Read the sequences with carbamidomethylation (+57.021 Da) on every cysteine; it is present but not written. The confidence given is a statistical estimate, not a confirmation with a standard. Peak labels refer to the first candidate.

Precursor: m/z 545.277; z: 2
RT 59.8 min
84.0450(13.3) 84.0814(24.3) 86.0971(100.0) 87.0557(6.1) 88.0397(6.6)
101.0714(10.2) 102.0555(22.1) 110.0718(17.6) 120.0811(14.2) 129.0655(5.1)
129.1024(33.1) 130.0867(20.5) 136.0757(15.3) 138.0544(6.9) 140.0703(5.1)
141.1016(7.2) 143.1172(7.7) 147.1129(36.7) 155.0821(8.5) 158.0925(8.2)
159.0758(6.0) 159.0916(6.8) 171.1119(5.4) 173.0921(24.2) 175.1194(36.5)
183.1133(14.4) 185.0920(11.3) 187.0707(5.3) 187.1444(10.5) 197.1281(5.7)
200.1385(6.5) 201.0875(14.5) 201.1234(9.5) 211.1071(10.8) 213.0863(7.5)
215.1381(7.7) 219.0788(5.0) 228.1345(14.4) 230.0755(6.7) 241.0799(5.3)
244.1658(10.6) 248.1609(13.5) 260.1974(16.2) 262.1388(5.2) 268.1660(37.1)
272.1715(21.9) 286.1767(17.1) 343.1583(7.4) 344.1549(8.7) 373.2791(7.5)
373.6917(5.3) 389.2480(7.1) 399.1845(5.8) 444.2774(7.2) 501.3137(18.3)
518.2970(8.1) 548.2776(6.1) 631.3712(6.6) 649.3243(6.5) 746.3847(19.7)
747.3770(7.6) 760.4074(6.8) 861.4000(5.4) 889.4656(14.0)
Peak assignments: 175.12 y1, 389.25 y3, 518.30 y4, 631.37 y5, 760.41 y6, 889.47 y7, 201.09 b2, 158.09 y1-NH3, 173.09 a2, 84.05 immonium E-H2O, 86.10 immonium L/I, 102.06 immonium E
Proposed peptides: {"AEEELETLR": "99%"}
Modifications: none
Chemical formula: C45H76N12O19
Monoisotopic mass: 1088.5350 Da
Matched intensity: 31%
Bond coverage: 6 of 8
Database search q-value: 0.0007
Taxon: Caenorhabditis elegans

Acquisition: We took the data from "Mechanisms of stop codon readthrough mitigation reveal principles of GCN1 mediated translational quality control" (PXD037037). Species in the dataset: Caenorhabditis elegans and Homo sapiens. Peptides were produced with trypsin as the protease. Note that the data were acquired on Q Exactive HF with HCD fragmentation.